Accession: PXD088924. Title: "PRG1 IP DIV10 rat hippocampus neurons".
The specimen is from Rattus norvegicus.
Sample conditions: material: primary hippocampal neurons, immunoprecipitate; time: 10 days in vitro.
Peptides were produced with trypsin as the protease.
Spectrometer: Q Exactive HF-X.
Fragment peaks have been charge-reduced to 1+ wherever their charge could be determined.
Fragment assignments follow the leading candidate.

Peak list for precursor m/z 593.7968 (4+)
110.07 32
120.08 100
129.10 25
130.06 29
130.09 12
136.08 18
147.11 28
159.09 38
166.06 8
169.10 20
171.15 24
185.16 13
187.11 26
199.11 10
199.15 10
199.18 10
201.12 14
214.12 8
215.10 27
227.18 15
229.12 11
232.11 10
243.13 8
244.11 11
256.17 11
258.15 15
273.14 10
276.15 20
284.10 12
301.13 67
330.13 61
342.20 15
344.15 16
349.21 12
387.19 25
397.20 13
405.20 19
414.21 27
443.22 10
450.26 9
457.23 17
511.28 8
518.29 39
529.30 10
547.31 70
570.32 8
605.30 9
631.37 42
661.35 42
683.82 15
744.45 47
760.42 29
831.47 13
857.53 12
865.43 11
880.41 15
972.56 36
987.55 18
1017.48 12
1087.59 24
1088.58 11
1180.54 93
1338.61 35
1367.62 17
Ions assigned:
  110.07 immonium H
  120.08 immonium F
  129.10 y1-H2O
  130.09 y1-NH3
  136.08 immonium Y
  147.11 y1
  159.09 immonium W
  199.11 int PT
  201.12 int SI
  214.12 int VN
  273.14 a2
  301.13 b2
  349.21 y3
  414.21 b3
  450.26 y4
  529.30 y5-H2O
  547.31 y5
  661.35 y6
  683.82 b11^2+
  760.42 y7
  865.43 b7
  1180.54 b10
Best candidate: YHINSIHAEDWFVVNPTTTK
Assignment confidence: almost certain
Modifications: none
Molecular formula: C109H158N28O32
Precursor mass error: -0.7 ppm
Bond coverage: 11 of 19
Protein match: Zinc finger protein 512 (Zfp512, A0A8I6A0X6)
Position in protein: 459-478
Species: Rattus norvegicus
Residues the ladder does not order: Y1-H2, N4-H7, A8-D10, F12-V13